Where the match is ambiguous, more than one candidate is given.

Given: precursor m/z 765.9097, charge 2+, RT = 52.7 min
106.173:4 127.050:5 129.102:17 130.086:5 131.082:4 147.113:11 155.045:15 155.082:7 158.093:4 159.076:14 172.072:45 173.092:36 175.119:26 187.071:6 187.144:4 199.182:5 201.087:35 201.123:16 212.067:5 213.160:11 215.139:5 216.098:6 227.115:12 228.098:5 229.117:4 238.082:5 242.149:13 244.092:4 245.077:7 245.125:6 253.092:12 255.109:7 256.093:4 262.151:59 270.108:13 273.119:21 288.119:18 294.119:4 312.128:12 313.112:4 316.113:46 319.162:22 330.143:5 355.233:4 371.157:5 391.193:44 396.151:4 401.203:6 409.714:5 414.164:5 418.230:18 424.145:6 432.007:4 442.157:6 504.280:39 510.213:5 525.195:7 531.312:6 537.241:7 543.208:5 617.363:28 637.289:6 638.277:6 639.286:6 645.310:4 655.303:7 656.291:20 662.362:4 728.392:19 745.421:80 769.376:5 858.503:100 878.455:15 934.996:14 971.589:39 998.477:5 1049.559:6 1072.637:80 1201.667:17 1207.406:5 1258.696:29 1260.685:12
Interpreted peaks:
- y1, 175.119
- y2, 262.151
- y3, 391.193
- y4, 504.280
- y5, 617.363
- y6, 745.421
- y7, 858.503
- y8, 971.589
- y9, 1072.637
- y11, 1258.696
- b2, 172.072
- b3, 273.119
- b4, 330.143
- y1-NH3, 158.093
- y6-NH3, 728.392
- b2-NH3, 155.045
- b3-H2O, 255.109
- b3-NH3, 256.093
- b4-H2O, 312.128
- b4-NH3, 313.112
- b5-NH3, 442.157
- b6-NH3, 543.208
- b7-H2O, 655.303
- b7-NH3, 656.291
- b8-NH3, 769.376
- a3, 245.125
- int TG-CO, 131.082
- int TG, 159.076
- int GE, 187.071
- int TL-CO, 187.144
- int TL, 215.139
- int NT, 216.098
- int IQ, 242.149
- int TGE-H2O, 270.108
- int TGE, 288.119
- int LIQ, 355.233
- int GETL, 401.203
Top candidate: GNTGETLIQLLESR
How sure: 0.99
Modifications: none | Theoretical neutral mass: 1529.8049 Da | Precursor error: -0.1 ppm | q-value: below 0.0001 | Observed mass: 1529.805 Da | Stretches of unproven order: G1-N2

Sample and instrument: The proteins underwent trypsin digestion. The peptides were measured on Q Exactive.